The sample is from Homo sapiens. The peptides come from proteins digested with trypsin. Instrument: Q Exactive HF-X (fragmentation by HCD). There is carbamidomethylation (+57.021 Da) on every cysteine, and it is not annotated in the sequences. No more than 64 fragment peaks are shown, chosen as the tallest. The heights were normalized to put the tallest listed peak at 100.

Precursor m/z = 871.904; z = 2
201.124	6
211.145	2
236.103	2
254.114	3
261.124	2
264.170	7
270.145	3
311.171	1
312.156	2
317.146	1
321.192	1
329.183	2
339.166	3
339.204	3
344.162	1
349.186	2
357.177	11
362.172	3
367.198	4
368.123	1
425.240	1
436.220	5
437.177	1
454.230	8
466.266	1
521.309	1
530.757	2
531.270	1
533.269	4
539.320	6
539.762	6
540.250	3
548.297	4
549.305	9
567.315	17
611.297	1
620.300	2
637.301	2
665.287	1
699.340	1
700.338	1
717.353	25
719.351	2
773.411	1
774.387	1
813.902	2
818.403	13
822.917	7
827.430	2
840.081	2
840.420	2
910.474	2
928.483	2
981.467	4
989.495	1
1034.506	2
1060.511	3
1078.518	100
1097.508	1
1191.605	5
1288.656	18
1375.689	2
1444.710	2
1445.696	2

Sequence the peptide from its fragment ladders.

Precursor m/z 871.904, charge 2+, neutral mass 1741.793 Da.

For the y series, read from the C-terminus and start from water plus a proton (19.018):
y ion 349.186: +330.168 = a gap, not read here
y ion 436.220: +87.034 = S
y ion 533.269: +97.049 = P
y ion 620.300: +87.031 = S
y ion 717.353: +97.053 = P
y ion 818.403: +101.050 = T
y ion 981.467: +163.064 = Y
y ion 1078.518: +97.051 = P
y ion 1191.605: +113.087 = L/I
y ion 1288.656: +97.051 = P
y ion 1375.689: +87.033 = S
Remaining mass between the last y ion and MH+: 367.11 = a gap, not read here

b ions in order from the N-terminus, measured from a proton (1.007):
b2 201.124: +200.117 = tentatively L/I + S, or T + V, order unknown
b3 368.123: +166.999 = S(+79.97)
b ion 665.287: +297.164 = a gap, not read here

These steps get as far as <200.117>S[Phospho]SPLPYTPSPS<330.168>, leaving the gaps open. L = Leu or Ile.

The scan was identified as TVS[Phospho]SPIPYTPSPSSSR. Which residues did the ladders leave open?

- TV: calculated 200.116, observed 200.117
- SSR: calculated 330.165, observed 330.168
The whole peptide comes to 1741.792 Da, against 1741.793 measured.

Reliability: fairly high, 90%
Labelled peaks: 201.124 is b2, 211.145 is int(PI), 261.124 is int(PY), 270.145 is b3-98, 344.162 is int(PYT-18), 349.186 is y3, 357.177 is b4-98, 362.172 is int(PYT), 368.123 is b3, 436.220 is y4, 454.230 is b5-98, 530.757 is y10-18^2, 533.269 is y5, 539.762 is y10^2, 567.315 is b6-98, 620.300 is y6, 637.301 is a6, 665.287 is b6, 699.340 is y7-18, 717.353 is y7, 818.403 is y8, 822.917 is precursor-98^2, 827.430 is b8-98, 928.483 is b9-98, 981.467 is y9, 1060.511 is y10-18, 1078.518 is y10, 1191.605 is y11, 1288.656 is y12, 1375.689 is y13, 1444.710 is y14-98